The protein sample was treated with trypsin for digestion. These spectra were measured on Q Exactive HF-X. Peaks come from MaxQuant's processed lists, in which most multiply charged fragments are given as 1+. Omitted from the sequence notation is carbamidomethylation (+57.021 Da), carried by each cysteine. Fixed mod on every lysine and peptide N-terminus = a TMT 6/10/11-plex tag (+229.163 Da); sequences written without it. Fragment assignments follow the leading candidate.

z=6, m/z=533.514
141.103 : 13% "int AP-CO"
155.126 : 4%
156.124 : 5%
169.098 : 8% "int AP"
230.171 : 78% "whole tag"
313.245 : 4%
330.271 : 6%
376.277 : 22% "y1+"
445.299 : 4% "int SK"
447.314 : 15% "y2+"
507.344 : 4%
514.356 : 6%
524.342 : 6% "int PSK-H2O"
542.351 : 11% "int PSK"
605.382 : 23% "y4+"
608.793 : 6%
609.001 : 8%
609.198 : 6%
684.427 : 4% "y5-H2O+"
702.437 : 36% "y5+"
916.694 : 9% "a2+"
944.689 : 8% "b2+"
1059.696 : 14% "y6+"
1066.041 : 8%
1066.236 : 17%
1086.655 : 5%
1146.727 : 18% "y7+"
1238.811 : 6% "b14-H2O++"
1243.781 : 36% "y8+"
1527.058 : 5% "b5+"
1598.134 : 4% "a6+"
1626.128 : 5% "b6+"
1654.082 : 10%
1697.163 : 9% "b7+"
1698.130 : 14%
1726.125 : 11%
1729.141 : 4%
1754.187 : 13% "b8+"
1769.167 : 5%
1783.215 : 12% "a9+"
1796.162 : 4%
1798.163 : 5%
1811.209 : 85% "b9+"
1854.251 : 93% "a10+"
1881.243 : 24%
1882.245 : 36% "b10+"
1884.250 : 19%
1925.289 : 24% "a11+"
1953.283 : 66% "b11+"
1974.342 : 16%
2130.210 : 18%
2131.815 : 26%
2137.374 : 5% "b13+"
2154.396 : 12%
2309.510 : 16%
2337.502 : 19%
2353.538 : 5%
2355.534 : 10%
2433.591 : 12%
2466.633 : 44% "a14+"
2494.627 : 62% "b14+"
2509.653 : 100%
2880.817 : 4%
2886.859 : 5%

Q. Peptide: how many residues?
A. Residues: 19.

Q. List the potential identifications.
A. {"KKPQKVAGGAAPSKPASAK": "99%"}